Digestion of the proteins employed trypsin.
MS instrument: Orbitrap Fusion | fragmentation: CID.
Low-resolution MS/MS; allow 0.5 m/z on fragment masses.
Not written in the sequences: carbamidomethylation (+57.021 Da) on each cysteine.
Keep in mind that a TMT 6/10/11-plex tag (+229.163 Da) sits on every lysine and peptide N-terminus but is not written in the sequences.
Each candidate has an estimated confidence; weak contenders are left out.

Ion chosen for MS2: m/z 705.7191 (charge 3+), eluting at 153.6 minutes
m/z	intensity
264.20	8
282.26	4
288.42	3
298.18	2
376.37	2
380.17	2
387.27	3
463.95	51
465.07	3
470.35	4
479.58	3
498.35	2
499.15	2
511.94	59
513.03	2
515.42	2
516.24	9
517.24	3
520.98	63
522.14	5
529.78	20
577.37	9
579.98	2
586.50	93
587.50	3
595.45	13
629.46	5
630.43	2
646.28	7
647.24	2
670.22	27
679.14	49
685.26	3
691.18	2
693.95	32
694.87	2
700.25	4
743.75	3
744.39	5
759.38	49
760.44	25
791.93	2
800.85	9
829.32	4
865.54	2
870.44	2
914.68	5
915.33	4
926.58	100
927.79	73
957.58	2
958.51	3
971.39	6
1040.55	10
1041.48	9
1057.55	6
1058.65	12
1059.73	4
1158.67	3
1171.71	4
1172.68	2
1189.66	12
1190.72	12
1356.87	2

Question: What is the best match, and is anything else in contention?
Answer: GIDMLPTTMPEAIEVLR, 0.99

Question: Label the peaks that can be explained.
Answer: 387.27 y3, 463.95 y8 2+, 515.42 b3, 516.24 y4, 517.24 y4 M+1, 520.98 b8-H2O 2+, 529.78 b8 2+ or y9 2+, 579.98 y10 2+, 586.50 b9-H2O 2+, 595.45 b9 2+, 629.46 y5, 630.43 y5 M+1, 646.28 b4, 647.24 b4 M+1, 670.22 y12-H2O 2+ or y12-NH3 2+, 679.14 y12 2+, 759.38 b5, 760.44 b5 M+1, 800.85 y14 2+ or b13 2+, 829.32 y7, 926.58 y8, 957.58 b7, 1040.55 b8-H2O or y9-NH3, 1057.55 y9, 1058.65 b8, 1059.73 b8 M+1, 1158.67 y10, 1189.66 b9, 1356.87 y12

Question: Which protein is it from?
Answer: Glutamine synthetase (PAPYR_6825, A0ABQ8UJ02), residues 385 to 401.

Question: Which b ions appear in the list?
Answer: b3, b4, b5, b7, b8 and b9.

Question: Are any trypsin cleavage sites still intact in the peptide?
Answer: None were missed.